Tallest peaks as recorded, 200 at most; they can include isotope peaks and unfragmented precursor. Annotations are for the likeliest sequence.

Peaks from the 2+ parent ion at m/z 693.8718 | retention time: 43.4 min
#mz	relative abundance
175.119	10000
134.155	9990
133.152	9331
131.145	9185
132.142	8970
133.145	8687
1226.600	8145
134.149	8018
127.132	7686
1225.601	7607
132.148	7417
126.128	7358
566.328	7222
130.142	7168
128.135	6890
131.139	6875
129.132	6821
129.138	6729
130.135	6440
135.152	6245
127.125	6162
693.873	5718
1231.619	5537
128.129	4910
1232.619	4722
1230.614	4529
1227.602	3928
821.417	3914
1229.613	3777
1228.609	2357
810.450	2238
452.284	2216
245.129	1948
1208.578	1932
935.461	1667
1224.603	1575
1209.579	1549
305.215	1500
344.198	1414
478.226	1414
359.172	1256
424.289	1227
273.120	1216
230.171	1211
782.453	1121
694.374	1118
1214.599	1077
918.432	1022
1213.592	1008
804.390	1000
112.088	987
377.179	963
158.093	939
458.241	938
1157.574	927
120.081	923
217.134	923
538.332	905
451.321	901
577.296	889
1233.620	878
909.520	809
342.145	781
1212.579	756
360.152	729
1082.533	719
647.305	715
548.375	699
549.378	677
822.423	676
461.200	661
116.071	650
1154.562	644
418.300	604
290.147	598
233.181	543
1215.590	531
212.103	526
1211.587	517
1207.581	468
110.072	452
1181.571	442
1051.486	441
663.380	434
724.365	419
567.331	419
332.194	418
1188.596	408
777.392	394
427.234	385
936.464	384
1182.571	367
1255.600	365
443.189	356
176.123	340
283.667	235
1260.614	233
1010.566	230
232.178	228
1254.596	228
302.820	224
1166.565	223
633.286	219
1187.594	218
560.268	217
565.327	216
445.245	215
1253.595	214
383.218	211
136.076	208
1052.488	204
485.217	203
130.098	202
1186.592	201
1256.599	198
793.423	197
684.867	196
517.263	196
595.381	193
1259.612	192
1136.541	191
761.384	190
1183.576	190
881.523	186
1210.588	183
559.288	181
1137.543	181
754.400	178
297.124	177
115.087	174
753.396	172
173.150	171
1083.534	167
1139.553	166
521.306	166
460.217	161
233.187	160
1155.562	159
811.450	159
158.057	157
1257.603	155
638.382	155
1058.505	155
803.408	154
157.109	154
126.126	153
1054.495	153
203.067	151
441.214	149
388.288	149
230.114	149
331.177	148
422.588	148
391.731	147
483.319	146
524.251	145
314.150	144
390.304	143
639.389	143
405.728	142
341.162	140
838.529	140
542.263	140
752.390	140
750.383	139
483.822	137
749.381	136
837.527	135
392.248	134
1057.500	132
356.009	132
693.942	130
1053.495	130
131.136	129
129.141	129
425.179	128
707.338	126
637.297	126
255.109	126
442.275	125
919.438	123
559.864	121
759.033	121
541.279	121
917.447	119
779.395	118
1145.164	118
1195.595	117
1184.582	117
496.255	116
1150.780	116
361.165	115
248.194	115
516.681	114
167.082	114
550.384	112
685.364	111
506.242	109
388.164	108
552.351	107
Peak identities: y1 +R (175.119) | y2 +D (290.147) | y3 +S (377.179) | y4 +T (478.226) | y5 +V (577.296) | y6 +F (724.365) | y7 +P (821.417) | y8 +N (935.461) | b1 +[+304.2071]-F (452.284) | b2 +N (566.328) | b3 +P (663.380) | b4 +F (810.450) | b5 +V (909.520) | b6 +T (1010.566) | y1-H2O (157.109) | y1-NH3 (158.093) | y2-NH3 (273.120) | y3-H2O (359.172) | y3-NH3 (360.152) | y4-H2O (460.217) | y4-NH3 (461.200) | y5-H2O (559.288) | y5-NH3 (560.268) | y6-NH3 (707.338) | y7-H2O (803.408) | y7-NH3 (804.390) | y8-H2O (917.447) | y8-NH3 (918.432) | b4-NH3 (793.423) | b8-NH3 (1195.595) | a1 (424.289) | a2 (538.332) | a4 (782.453) | a5 (881.523) | p-H2O²⁺ (684.867) | p²⁺ (693.873) | int(SD) (203.067) | int(NP) (212.103) | int(PF-CO) (217.134) | int(PF) (245.129) | int(PFV) (344.198) | int(PFVT) (445.245) | int(NPFV) (458.241) | int(PFVTSD) (647.305) | imm R-NH3 (112.088) | imm F (120.081) | whole tag (305.215) | reporter ion (126.126) | reporter ion (126.128) | reporter ion (127.125) | reporter ion (127.132) | reporter ion (128.129) | reporter ion (128.135) | reporter ion (129.132) | reporter ion (129.138) | reporter ion (129.141) | reporter ion (130.135) | reporter ion (130.142) | reporter ion (131.136) | reporter ion (131.139) | reporter ion (131.145) | reporter ion (132.142) | reporter ion (132.148) | reporter ion (133.145) | reporter ion (133.152) | reporter ion (134.149) | reporter ion (134.155) | reporter ion (135.152) | y1 M+1 (176.123) | b2 M+1 (567.331) | p-H2O²⁺ M+1 (685.364) | p²⁺ M+1 (694.374) | b4 M+1 (811.450) | y7 M+1 (822.423) | y8-NH3 M+1 (919.438) | y8 M+1 (936.464)
Proposed peptides:
1) [+304.2071]-FNPFVTSDR 99%
Mods: a TMTpro tag on the N-terminus; Intensity explained: 72%; Backbone bonds with an ion: 8 of 8; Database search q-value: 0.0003; Neutral mass: 1385.729 Da; Residues whose order the peaks leave open: none

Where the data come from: The sample was sourced from Mus musculus. Recorded for this sample: run type: fraction series; material: white adipose tissue; fraction: basic pH reverse phase fraction 40. The protease used was trypsin. How were the spectra acquired? On Q Exactive HF, using HCD.